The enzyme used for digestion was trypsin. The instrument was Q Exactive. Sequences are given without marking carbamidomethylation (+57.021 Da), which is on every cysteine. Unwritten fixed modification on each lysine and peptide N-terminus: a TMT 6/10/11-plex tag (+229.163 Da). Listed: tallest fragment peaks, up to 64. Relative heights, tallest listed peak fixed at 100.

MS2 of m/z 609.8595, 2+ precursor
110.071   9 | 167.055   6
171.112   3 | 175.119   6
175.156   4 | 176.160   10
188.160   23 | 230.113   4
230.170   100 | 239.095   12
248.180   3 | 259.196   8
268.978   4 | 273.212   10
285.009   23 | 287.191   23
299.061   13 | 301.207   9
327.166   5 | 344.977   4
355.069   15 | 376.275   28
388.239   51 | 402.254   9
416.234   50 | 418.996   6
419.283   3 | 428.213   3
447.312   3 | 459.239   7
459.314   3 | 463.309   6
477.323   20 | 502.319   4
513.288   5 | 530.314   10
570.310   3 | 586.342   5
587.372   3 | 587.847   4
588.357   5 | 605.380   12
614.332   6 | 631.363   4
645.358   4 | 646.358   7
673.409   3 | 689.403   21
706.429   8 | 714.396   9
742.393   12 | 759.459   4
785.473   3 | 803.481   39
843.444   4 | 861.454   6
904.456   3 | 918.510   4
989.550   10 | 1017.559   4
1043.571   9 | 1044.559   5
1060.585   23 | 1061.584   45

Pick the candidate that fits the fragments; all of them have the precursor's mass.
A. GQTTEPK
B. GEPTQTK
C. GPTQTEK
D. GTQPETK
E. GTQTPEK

GEPTQTK, candidate B.

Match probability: 99%
Fragment matches: 376.275 = y_1; 477.323 = y_2; 605.380 = y_3; 706.429 = y_4; 803.481 = y_5; 287.191 = b_1; 416.234 = b_2; 513.288 = b_3; 614.332 = b_4; 742.393 = b_5; 843.444 = b_6; 459.314 = y_2-H2O; 587.372 = y_3-H2O; 588.357 = y_3-NH3; 689.403 = y_4-NH3; 785.473 = y_5-H2O; 259.196 = a_1; 388.239 = a_2; 586.342 = a_4; 714.396 = a_5; 327.166 = int(PTQ); 428.213 = int(PTQT); 230.170 = intact tag